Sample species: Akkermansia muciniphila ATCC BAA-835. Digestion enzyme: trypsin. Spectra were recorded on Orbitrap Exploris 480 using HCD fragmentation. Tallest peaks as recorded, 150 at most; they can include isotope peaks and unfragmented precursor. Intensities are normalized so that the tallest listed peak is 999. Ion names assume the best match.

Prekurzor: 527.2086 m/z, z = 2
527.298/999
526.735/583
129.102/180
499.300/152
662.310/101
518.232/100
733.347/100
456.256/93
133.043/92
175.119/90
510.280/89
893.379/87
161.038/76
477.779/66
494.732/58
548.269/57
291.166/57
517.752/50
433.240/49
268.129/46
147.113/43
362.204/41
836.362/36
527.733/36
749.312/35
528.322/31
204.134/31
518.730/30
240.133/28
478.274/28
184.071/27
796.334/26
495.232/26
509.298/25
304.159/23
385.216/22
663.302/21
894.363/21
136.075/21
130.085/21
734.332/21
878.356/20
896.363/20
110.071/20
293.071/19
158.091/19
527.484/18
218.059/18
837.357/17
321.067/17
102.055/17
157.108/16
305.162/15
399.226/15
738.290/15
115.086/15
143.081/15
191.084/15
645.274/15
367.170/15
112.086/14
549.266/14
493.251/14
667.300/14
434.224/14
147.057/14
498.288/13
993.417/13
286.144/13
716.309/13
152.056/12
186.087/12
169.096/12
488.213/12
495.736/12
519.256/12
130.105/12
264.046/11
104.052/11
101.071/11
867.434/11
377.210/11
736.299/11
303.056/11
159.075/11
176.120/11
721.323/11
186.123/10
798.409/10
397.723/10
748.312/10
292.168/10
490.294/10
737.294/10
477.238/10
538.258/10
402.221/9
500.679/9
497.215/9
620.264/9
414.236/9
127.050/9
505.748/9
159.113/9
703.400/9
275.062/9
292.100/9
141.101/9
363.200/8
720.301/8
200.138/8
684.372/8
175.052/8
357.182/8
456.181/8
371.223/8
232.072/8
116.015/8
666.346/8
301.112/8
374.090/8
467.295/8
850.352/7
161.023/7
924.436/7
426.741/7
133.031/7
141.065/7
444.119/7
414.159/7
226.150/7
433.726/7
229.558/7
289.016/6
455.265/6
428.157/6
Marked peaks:
| m/z | ion |
|---|---|
| 147.113 | y1 |
| 204.134 | y2 |
| 291.166 | y3 |
| 362.204 | y4 |
| 433.240 | y5 |
| 548.269 | y6 |
| 662.310 | y7 |
| 733.347 | y8 |
| 836.362 | y9 |
| 893.379 | y10 |
| 161.038 | b2 |
| 218.059 | b3 |
| 321.067 | b4 |
| 129.102 | y1-H2O |
| 130.085 | y1-NH3 |
| 186.123 | y2-H2O |
| 303.056 | b4-H2O |
| 374.090 | b5-H2O |
| 133.043 | a2 |
| 293.071 | a4 |
| 264.046 | CGC internal |
| 301.112 | AND internal |
| 130.105 | y1-H2O isotope |
| 292.168 | y3 isotope |
Top candidate: GCGCANDAASGK
Chance of being right: 99%
Alternatives: nothing close
Modified residues: none; Molecular formula: C38H64N14O17S2; Precursor error: +1.1 ppm; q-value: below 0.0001; Species: Akkermansia muciniphila; Observed mass: 1052.403 Da; Residues whose order the peaks leave open: G1-C2